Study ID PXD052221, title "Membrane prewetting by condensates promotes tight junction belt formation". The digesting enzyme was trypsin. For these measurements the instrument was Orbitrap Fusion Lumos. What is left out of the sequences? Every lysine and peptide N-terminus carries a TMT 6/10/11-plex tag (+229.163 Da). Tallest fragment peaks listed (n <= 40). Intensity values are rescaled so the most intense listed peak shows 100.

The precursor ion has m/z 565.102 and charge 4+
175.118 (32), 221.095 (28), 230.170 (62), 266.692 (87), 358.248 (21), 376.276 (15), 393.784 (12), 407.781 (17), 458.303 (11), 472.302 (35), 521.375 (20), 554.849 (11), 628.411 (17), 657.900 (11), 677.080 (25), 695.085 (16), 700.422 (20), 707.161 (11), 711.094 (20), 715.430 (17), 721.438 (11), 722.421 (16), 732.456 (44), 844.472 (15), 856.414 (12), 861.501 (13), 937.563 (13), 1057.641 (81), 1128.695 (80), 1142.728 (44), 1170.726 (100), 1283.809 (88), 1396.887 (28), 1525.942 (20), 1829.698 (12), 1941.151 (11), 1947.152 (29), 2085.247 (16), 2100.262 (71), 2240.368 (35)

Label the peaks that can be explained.
175.118 y1
266.692 y2(2+)
732.456 y4
861.501 y5
657.900 y9(2+)
722.421 y10(2+)
358.248 b2(2+)
407.781 b3(2+)
472.302 b4(2+)
1057.641 b5
1170.726 b6
1283.809 b7
1396.887 b8
1525.942 b9
715.430 y4-NH3
844.472 y5-NH3
1142.728 a6
700.422 internal KVEN
230.170 intact tag

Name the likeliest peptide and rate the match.
1. QKVENLLLEAEKR, probability 0.99

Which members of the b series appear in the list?
b2, b3, b4, b5, b6, b7, b8 and b9.

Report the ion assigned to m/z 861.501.
m/z 861.501, ion y5, the last 5 residues (EAEKR), charge 1+.